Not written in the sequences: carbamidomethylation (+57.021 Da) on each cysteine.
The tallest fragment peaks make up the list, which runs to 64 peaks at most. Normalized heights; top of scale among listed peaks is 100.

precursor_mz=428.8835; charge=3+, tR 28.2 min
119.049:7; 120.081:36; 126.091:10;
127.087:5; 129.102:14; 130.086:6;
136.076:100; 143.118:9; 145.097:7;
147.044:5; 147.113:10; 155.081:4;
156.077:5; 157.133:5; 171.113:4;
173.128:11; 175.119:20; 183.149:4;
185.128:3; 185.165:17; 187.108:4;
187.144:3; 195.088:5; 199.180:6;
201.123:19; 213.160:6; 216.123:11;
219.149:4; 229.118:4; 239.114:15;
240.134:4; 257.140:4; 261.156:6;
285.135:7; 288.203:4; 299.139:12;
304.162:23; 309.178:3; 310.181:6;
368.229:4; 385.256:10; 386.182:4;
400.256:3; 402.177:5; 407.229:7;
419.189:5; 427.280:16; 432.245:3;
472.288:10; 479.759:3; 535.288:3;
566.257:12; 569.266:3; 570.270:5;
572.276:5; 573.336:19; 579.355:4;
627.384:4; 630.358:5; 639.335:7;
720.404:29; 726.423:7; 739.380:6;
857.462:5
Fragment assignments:
m/z 175.12: y1
m/z 288.20: y2
m/z 385.26: y3
m/z 472.29: y4
m/z 573.34: y5
m/z 720.40: y6
m/z 857.46: y7
m/z 479.76: y8^2
m/z 368.23: y3-17
m/z 299.14: a2
m/z 239.11: int(TH)
m/z 257.14: int(HF-28)
m/z 285.14: int(HF)
m/z 386.18: int(THF)
m/z 402.18: int(YTH)
m/z 120.08: imm(F)
m/z 136.08: imm(Y)
Proposed peptide: YYTHFTSPIR (very strong, 99%)
Modifications: none
Formula: C61H85N15O16
Share of listed intensity explained: 47%
Neutral mass: 1283.629 Da

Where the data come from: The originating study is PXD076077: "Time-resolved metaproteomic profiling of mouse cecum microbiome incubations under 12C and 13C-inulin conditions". The digestion used trypsin. Measured on Orbitrap Fusion (HCD).